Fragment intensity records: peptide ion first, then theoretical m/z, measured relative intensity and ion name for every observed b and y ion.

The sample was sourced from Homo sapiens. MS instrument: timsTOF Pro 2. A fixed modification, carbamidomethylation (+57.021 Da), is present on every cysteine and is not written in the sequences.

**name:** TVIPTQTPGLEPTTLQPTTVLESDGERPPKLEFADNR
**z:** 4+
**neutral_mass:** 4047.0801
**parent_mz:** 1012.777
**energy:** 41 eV
# m/z	Height %	Annotation
314.207	67	b3
640.366	52	b6
741.414	55	b7
764.897	100	y13 2+
865.926	53	y15 2+
986.990	76	y17 2+
1087.048	58	y19 2+
1137.615	38	b11
1186.098	85	y21 2+
1186.621	86	y10

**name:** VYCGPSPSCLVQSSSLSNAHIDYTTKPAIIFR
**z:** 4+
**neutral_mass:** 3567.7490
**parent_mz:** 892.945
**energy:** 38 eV
# m/z	Height %	Annotation
263.139	82	b2
423.170	84	b3
480.191	58	b4
548.355	100	y4
664.276	91	b6
716.445	69	y6
719.409	73	y12 2+
787.938	98	y13 2+
923.994	57	y16 2+
1008.391	71	b9
1024.052	78	y18 2+
1111.084	48	y20 2+
1121.475	69	b10
1175.114	50	y21 2+
1262.068	71	b23 2+

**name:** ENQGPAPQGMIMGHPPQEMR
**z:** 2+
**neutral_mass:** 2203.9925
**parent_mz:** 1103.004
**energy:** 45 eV
# m/z	Height %	Annotation
597.263	99	b6
660.313	66	y5
757.366	87	y6
951.447	100	y8
1082.487	67	y9
1326.612	36	y11

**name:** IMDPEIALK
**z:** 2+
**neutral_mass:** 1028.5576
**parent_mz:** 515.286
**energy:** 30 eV
# m/z	Height %	Annotation
260.197	51	y2
331.234	54	y3
360.159	34	b3
444.318	59	y4
573.361	41	y5
586.254	56	b5
670.413	100	y6
770.375	33	b7
785.440	54	y7
916.481	90	y8

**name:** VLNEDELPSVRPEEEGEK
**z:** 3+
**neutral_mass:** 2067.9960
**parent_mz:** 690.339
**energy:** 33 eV
# m/z	Height %	Annotation
213.160	54	b2
327.203	24	b3
333.177	28	y3
462.219	42	y4
571.272	30	b5
628.810	54	y11 2+
675.357	42	b12 2+
685.352	42	y12 2+
700.315	29	b6
749.873	54	y13 2+
807.386	54	y14 2+
813.399	29	b7
817.357	37	y7
871.908	44	y15 2+
928.929	100	y16 2+
985.471	38	y17 2+
1072.527	32	y9
1256.612	35	y11

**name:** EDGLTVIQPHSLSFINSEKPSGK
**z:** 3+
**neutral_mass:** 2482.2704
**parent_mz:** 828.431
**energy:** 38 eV
# m/z	Height %	Annotation
388.219	93	y4
415.182	69	b4
516.230	58	b5
597.312	33	y11 2+
615.298	67	b6
728.383	57	b7
765.899	74	y14 2+
814.426	59	y15 2+
819.430	55	b15 2+
846.432	32	y8
856.441	40	b8
878.455	100	y16 2+
934.997	51	y17 2+
984.531	60	y18 2+
1035.055	66	y19 2+
1091.597	62	y20 2+
1106.584	61	y10
1120.108	75	y21 2+
1306.700	31	y12

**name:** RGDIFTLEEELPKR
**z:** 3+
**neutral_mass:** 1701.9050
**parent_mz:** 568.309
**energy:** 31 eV
# m/z	Height %	Annotation
214.130	51	b2
303.214	58	y2
329.157	69	b3
345.682	7	b6 2+
400.267	58	y3
442.241	58	b4
466.745	52	b8 2+
507.285	44	y8 2+
513.351	33	y4
589.309	63	b5
642.393	40	y5
690.357	100	b6
771.436	39	y6
803.441	37	b7
900.479	45	y7
932.484	34	b8
1013.563	36	y8
1061.526	26	b9
1114.610	27	y9
1190.569	23	b10

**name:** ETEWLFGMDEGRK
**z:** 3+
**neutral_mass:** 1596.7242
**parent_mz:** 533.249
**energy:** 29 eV
# m/z	Height %	Annotation
231.098	41	b2
368.176	52	y6 2+
396.687	71	y7 2+
470.221	64	y8 2+
489.278	40	y4
526.763	72	y9 2+
546.219	40	b4
604.305	42	y5
619.803	100	y10 2+
735.345	5	y6
792.367	40	y7
939.435	20	y8